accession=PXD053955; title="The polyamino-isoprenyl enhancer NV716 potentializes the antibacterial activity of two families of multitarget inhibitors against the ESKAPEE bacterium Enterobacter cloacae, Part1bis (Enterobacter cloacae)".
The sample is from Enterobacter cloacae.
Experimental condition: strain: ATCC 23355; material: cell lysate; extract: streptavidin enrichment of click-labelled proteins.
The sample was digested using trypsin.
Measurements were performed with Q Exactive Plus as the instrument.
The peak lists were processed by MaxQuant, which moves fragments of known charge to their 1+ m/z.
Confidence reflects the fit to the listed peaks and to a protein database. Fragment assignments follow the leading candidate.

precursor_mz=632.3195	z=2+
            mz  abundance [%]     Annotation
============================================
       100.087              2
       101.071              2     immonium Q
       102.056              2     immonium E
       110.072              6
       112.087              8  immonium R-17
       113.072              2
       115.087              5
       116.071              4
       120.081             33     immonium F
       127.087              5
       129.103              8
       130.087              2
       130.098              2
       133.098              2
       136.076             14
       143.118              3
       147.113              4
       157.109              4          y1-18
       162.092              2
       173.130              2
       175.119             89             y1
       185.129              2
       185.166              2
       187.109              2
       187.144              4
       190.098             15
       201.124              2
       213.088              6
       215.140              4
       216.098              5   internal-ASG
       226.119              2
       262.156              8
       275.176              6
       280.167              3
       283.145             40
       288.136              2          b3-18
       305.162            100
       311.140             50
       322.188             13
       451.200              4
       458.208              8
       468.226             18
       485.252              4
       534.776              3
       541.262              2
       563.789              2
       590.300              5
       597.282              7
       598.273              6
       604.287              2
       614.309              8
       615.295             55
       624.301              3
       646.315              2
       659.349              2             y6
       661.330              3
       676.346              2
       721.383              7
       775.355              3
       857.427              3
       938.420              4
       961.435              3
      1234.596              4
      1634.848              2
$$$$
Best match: FASGEIDAGQLR
ID confidence: possible, 60%